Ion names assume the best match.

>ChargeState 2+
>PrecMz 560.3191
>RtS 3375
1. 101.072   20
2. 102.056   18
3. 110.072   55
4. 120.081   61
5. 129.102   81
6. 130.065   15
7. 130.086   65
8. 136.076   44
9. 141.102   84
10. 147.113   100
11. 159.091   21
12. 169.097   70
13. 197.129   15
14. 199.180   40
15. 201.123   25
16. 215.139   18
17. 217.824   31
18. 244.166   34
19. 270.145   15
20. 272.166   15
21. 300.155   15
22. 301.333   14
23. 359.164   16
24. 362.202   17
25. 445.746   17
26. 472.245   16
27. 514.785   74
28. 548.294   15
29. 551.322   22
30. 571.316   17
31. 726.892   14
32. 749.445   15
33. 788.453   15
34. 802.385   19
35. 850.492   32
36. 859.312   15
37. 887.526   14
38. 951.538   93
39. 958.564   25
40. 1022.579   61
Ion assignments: y1 +K 147.11, y5 749.45, y6 +T 850.49, y7 +T 951.54, y8 +A 1022.58, b2 +PA 169.10, b3 +T 270.15, y1-H2O 129.10, y1-NH3 130.09, a2 141.10, internal-TI-H2O 197.13, internal-TI 215.14, imm(F) 120.08, imm(W) 159.09
Call: PATTIRWFK
Probability: 99%
Mods: none | Monoisotopic mass: 1118.6237 Da | Share of listed intensity explained: 54% | Bond coverage: 5 of 8 | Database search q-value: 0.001 | From protein: Cell adhesion molecule 1 (Cadm1, Q8R5M8) | Residues: 176-184 | Organism: Mus musculus | Observed mass: 1118.624 Da

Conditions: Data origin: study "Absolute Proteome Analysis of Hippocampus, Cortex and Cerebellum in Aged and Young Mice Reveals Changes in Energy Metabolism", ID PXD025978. Species of origin: Mus musculus. Conditions of this sample: strain: C57BL/10J; extract: SDS lysate, MED FASP LysC and trypsin digest. Proteolysis was carried out with trypsin. The measurements used Q Exactive HF as the mass spectrometer and HCD for fragmentation.